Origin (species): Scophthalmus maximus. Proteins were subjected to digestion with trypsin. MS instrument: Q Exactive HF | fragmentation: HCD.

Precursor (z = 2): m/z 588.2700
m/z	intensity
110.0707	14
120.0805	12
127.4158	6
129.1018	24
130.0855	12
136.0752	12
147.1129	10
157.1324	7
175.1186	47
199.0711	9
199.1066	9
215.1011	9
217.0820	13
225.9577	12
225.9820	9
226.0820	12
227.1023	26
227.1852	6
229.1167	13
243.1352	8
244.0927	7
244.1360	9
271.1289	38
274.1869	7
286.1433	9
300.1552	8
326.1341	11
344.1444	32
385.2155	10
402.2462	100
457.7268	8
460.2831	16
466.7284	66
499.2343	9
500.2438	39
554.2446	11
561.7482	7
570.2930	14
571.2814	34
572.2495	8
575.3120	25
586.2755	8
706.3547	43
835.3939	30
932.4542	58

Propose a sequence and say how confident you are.
ENPEMDSVVR
P(correct): 99%

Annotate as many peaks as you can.
  175.1186 y1
  226.0820 b2-H2O
  244.0927 b2
  274.1869 y2
  457.7268 y8-H2O++
  460.2831 y4
  466.7284 y8++
  575.3120 y5
  706.3547 y6
  835.3939 y7
  932.4542 y8

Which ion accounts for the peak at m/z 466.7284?
Peak at m/z 466.7284, assigned y8++: the last 8 residues (PEMDSVVR), charge 2+.

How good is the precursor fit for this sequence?
The calculated value is m/z 588.2717, and the resulting error is -2.9 ppm.

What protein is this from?
SEC24 homolog C, COPII coat complex component (sec24c, A0A8D2ZVN0), residues 718 to 727 (other genes whose proteins hold it: 2).